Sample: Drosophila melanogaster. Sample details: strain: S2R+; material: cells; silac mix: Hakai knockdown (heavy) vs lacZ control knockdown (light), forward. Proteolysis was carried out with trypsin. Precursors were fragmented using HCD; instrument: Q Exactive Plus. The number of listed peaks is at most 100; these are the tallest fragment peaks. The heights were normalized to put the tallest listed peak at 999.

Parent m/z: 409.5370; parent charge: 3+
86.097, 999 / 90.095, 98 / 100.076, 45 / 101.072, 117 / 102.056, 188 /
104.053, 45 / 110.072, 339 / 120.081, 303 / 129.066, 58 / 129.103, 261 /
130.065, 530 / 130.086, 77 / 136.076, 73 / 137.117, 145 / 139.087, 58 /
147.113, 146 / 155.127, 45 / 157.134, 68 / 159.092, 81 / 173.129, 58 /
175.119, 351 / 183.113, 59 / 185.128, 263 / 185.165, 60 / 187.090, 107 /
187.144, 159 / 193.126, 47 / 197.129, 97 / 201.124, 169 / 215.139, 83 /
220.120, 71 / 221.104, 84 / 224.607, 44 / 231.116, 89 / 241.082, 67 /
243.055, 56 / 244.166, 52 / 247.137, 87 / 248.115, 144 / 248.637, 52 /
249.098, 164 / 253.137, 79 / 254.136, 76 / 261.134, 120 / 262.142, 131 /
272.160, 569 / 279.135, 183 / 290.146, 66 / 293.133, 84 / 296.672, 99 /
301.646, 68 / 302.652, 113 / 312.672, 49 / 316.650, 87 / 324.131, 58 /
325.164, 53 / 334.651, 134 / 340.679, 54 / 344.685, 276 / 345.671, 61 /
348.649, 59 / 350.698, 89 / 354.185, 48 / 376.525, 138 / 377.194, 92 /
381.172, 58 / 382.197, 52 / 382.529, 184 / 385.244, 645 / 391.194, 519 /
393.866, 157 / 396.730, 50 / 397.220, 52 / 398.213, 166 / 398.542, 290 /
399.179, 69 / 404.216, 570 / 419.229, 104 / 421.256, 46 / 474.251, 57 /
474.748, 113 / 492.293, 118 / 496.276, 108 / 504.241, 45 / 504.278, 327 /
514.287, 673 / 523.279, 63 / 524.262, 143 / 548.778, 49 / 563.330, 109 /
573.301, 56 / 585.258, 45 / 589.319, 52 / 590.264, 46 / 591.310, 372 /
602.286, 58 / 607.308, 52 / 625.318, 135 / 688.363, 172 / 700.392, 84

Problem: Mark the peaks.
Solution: [(86.097, "immonium L/I"), (514.287, "y4"), (385.244, "y3"), (272.160, "y2"), (185.128, "y1"), (102.056, "immonium E"), (625.318, "y5-NH3"), (101.072, "immonium Q"), (496.276, "y4-H2O"), (293.133, "b4^2"), (159.092, "immonium W"), (399.179, "b3"), (348.649, "b5-NH3^2"), (381.172, "b3-H2O"), (312.672, "y5-H2O^2"), (193.126, "y3^2"), (104.053, "immonium M"), (585.258, "b4")]

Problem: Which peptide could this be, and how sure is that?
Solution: M(ox)K(+8)DWQEISR(+10)
Confidence in the match: 98%
Lower-ranked matches: nothing close